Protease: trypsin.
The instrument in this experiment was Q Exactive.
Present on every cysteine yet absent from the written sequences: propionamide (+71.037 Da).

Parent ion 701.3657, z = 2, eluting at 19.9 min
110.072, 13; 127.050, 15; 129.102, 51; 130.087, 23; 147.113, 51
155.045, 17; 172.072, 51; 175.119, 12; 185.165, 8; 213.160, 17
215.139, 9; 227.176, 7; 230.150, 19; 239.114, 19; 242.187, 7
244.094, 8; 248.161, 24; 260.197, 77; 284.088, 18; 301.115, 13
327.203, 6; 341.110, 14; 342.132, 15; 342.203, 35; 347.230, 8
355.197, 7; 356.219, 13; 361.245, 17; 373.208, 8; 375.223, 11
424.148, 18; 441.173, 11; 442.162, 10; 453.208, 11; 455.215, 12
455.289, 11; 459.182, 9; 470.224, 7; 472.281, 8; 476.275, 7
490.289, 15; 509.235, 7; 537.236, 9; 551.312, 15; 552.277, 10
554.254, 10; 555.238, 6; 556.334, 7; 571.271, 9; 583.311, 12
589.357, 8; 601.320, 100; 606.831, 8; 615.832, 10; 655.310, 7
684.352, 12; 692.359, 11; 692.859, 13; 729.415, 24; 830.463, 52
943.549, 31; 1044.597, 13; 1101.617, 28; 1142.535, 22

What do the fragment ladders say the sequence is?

A precursor at m/z 701.3657 with charge 2+ means a neutral mass of 1400.717 Da.

y series, C-terminal residue first, counted from water plus a proton (19.018):
y1 147.113: +128.095 = K
y2 260.197: +113.084 = L/I
y3 375.223: +115.026 = D
y5 601.320: +226.097 = a gap that may be E + P (this step gives no order)
y6 729.415: +128.095 = K
y7 830.463: +101.048 = T
y8 943.549: +113.086 = L/I
y9 1044.597: +101.048 = T
y10 1101.617: +57.020 = G
How far from the last y ion to MH+? 300.11 = a gap that may be H + Y, or N + W (this step gives no order)

Series: b; read from: N-terminus; start: a proton (1.007):
b2 172.072: +171.065 = a gap that may be G + N (this step gives no order)
b3 301.115: +129.043 = E
b5 459.182: +158.067 = a gap that may be A + S, or G + T (this step gives no order)
b? 1142.535: +683.353 = an unread stretch
Last b ion to MH+ minus water: 241.18 = a gap that may be K + L/I (this step gives no order)

These steps get as far as <171.065>EGTLTK<226.097>DLK, leaving the gaps open. Read L as L or I.

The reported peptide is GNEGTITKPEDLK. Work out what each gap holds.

171.065 Da is GN, whose residues add up to 171.064.
226.097 Da is PE, whose residues add up to 226.095.
Its calculated mass is 1400.715 Da, and the precursor gives 1400.717.

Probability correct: 99%
Peak annotations: [(129.102, "y1-H2O+"), (130.087, "y1-NH3+"), (147.113, "y1+"), (155.045, "b2-NH3+"), (172.072, "b2+"), (215.139, "internal-TI"), (230.150, "internal-TK"), (242.187, "y2-H2O+"), (244.094, "internal-NE"), (260.197, "y2+"), (284.088, "b3-NH3+"), (301.115, "b3+"), (327.203, "internal-TKP"), (341.110, "b4-NH3+"), (342.132, "internal-PED"), (355.197, "internal-KPE"), (373.208, "internal-GTIT"), (375.223, "y3+"), (441.173, "b5-H2O+"), (442.162, "b5-NH3+"), (455.215, "internal-PEDL"), (459.182, "b5+"), (470.224, "internal-KPED"), (472.281, "y8++"), (551.312, "y10++"), (554.254, "b6-H2O+"), (555.238, "b6-NH3+"), (583.311, "y5-H2O+"), (601.320, "y5+"), (606.831, "y11-H2O++"), (615.832, "y11++"), (655.310, "b7-H2O+"), (692.359, "p-H2O++"), (692.859, "p-NH3++"), (729.415, "y6+"), (830.463, "y7+"), (943.549, "y8+"), (1044.597, "y9+"), (1101.617, "y10+"), (1142.535, "b11+")]